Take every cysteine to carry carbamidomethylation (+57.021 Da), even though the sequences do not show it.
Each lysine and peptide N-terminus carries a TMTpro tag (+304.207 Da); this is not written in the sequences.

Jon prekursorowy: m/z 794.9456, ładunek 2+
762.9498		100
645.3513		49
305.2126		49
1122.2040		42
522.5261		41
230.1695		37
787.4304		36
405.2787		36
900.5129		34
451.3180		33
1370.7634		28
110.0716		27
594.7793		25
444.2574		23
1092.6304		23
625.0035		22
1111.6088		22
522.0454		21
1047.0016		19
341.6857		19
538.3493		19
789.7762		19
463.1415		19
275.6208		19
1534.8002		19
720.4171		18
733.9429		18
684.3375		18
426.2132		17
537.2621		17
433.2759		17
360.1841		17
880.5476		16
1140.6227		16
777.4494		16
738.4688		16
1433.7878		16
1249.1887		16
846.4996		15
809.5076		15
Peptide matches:
1) QM[Oxidation]EAALSSK | highly likely
Mods: oxidation on M2
Monoisotopic mass: 1587.8787 Da
Share of listed intensity explained: 43%
Bond coverage: 6 of 8
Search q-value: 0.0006
Source protein: Mitochondrial peptide methionine sulfoxide reductase (MSRA, Q9UJ68)
Residues: 168-176
Peak labels:
762.9498		100 precursor-CH4SO 2+
645.3513		49 b3-CH4SO
305.2126		49 tag ion
1122.2040		42 n/a
522.5261		41 n/a
230.1695		37 n/a
787.4304		36 b5-CH4SO
405.2787		36 a1
900.5129		34 b6-CH4SO
451.3180		33 y1
1370.7634		28 n/a
110.0716		27 n/a
594.7793		25 n/a
444.2574		23 n/a
1092.6304		23 y8-CH4SO
625.0035		22 n/a
1111.6088		22 n/a
522.0454		21 n/a
1047.0016		19 n/a
341.6857		19 n/a
538.3493		19 y2
789.7762		19 n/a
463.1415		19 n/a
275.6208		19 n/a
1534.8002		19 n/a
720.4171		18 n/a
733.9429		18 n/a
684.3375		18 n/a
426.2132		17 n/a
537.2621		17 n/a
433.2759		17 b1
360.1841		17 n/a
880.5476		16 y6
1140.6227		16 n/a
777.4494		16 n/a
738.4688		16 y4
1433.7878		16 n/a
1249.1887		16 n/a
846.4996		15 n/a
809.5076		15 y5

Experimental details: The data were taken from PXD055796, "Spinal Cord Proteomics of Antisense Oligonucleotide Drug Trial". The sample was sourced from Homo sapiens. Recorded for this sample: run type: fraction series; material: spinal cord tissue; extract: high-pH reversed-phase peptide fraction; fraction: 87. Digestion enzyme: trypsin. The peptide ions were fragmented by HCD; the mass spectrometer was Orbitrap Astral.